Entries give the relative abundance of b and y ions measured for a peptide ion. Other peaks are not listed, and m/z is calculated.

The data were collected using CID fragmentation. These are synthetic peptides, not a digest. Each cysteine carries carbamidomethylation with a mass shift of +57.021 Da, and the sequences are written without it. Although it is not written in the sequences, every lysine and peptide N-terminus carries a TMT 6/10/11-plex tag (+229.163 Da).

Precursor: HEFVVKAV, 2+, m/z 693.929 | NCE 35
599.8711|100 (b6++)
891.5865|58 (y6)
635.3896|54 (b7++)
1020.6291|46 (y7)
645.4497|38 (y4)
496.2717|37 (b2)
643.3401|30 (b3)
367.2291|29 (b1)
546.3813|29 (y3)
742.4086|26 (b4)
841.4769|23 (b5)
744.5181|22 (y5)

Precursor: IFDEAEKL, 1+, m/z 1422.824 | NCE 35
1291.7299|100 (b7)
818.4821|44 (y5)
934.4719|31 (b6)
1080.5775|30 (y7)
605.3496|28 (b3)
689.4395|15 (y4)
734.3922|15 (b4)
489.3598|14 (y2)
805.4293|12 (b5)
933.5090|11 (y6)
618.4024|7 (y3)
490.3227|3 (b2)

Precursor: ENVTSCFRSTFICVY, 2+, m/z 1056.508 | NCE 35
916.4371|100 (b13++)
965.9713|64 (b14++)
836.4218|32 (b12++)
779.8797|27 (b11++)
920.4345|24 (b6)
889.4124|23 (y7)
1540.6923|12 (y12)
1753.8036|10 (y14)
572.3242|9 (b3)
673.3718|9 (b4)
1439.6447|9 (y11)
1671.8362|9 (b12)
473.2557|8 (b2)
359.2128|6 (b1)
612.3057|6 (b8++)
706.3455|6 (b10++)
760.4039|5 (b5)
1352.6125|5 (y10)
1192.5819|4 (y9)
1223.6040|4 (b8)
1558.7522|4 (b11)
1639.7607|4 (y13)
770.8498|3 (y12++)
877.4055|3 (y14++)
1045.5135|3 (y8)
1067.5029|3 (b7)
441.1802|2 (y3)
655.8217|2 (b9++)
802.3804|2 (y6)
820.3840|2 (y13++)
1310.6361|2 (b9)
1411.6837|2 (b10)
701.3327|1 (y5)

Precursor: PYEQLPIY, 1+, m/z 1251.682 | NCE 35
860.4716|100 (b5)
747.3875|62 (b4)
1070.6084|34 (b7)
619.3289|18 (b3)
957.5243|7 (b6)
490.2863|4 (b2)

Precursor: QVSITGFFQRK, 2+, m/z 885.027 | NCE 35
706.4166|100 (y10++)
1312.7574|75 (y9)
1411.8259|74 (y10)
1112.6414|69 (y7)
807.5038|62 (y4)
358.2288|58 (b1)
544.3292|52 (b3)
1011.5937|50 (y6)
657.4133|38 (b4)
457.2972|37 (b2)
376.2757|31 (y1)
697.3931|30 (b10++)
1225.7255|30 (y8)
758.4610|28 (b5)
1393.7789|26 (b10)
962.5508|16 (b7)
815.4824|13 (b6)
954.5723|13 (y5)
660.4354|12 (y3)
1109.6193|10 (b8)
1237.6779|10 (b9)
532.3768|9 (y2)
656.8824|8 (y9++)
556.8243|4 (y7++)
613.3664|4 (y8++)
506.3005|3 (y6++)